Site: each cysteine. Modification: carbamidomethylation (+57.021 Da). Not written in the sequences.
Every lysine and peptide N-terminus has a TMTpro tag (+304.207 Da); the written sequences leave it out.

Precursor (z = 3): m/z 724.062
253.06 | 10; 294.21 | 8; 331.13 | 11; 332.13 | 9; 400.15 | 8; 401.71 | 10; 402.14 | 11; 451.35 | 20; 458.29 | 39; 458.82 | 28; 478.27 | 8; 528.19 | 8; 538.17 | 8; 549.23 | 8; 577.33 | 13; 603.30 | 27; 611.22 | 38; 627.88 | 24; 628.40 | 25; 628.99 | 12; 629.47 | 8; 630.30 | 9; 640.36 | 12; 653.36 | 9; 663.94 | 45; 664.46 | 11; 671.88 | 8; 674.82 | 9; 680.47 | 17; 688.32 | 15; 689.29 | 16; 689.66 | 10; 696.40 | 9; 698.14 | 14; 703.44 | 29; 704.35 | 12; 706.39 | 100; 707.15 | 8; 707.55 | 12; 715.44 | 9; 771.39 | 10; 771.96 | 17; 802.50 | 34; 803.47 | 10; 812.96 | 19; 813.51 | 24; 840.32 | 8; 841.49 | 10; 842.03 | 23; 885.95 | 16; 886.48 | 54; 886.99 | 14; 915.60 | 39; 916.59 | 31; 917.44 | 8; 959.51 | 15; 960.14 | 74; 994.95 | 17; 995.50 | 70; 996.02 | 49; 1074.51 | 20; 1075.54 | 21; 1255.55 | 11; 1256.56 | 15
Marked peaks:
| m/z | ion |
|---|---|
| 995.50 | b16^2 |
| 886.48 | b14^2 |
| 458.29 | b6^2 |
| 915.60 | b6 |
| 802.50 | b5 |
| 703.44 | b4 |
| 627.88 | b9^2 |
| 812.96 | b12-18^2 |
| 959.51 | b15^2 |
| 704.35 | b4 13C |
| 1255.55 | y11 |
| 771.39 | b11^2 |
| 803.47 | b5 13C |
| 253.06 | y2 |
| 841.49 | b13-18^2 |
| 400.15 | y3 |
| 528.19 | y5 |
Match: ADLVVLPELWTTGAFAY
Conf.: probable
Modified residues: only the fixed ones; Elemental formula: C98[13C]7H157N19[15N]2O28; Matched intensity: 31%; Bond coverage: 9 of 16; Species: Streptomyces formicae; Termini: one end was not made by the enzyme

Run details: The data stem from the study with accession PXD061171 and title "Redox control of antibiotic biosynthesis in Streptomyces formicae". The sample analysed here came from Streptomyces formicae. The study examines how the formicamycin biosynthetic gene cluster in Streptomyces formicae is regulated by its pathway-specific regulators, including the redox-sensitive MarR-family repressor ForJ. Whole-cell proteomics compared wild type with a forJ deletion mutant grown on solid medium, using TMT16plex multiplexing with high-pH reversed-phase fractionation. Conditions of this sample: material: whole-cell biomass; medium: SFM agar; time: 5 days growth. enzyme=trypsin. Fragmentation: CID; instrument: Orbitrap Eclipse. The fragment scans are low resolution (about ±0.5 m/z).